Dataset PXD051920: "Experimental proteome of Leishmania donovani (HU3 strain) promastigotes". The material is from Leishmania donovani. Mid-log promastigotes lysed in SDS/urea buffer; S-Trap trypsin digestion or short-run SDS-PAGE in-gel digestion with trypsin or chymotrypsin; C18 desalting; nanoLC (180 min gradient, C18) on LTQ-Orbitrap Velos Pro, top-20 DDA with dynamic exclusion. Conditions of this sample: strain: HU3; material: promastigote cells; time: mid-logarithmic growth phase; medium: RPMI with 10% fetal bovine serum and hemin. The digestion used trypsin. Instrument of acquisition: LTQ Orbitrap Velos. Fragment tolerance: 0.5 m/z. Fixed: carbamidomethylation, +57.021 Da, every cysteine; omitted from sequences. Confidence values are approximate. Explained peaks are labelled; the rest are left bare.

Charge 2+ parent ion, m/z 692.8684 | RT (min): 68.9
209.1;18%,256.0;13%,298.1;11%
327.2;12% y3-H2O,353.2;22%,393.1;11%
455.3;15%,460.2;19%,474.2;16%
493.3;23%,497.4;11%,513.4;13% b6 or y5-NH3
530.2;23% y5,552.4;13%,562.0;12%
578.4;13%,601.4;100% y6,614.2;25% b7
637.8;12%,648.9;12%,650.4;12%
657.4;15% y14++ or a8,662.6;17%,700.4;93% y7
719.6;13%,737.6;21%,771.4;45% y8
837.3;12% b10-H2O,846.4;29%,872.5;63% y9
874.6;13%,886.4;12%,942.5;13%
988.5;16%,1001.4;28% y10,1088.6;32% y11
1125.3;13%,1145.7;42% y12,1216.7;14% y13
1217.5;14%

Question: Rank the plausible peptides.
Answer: APAGSETAVANAVAR (prob. 99%)

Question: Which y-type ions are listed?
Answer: y5, y6, y7, y8, y9, y10, y11, y12 and y13.

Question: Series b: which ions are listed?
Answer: b7.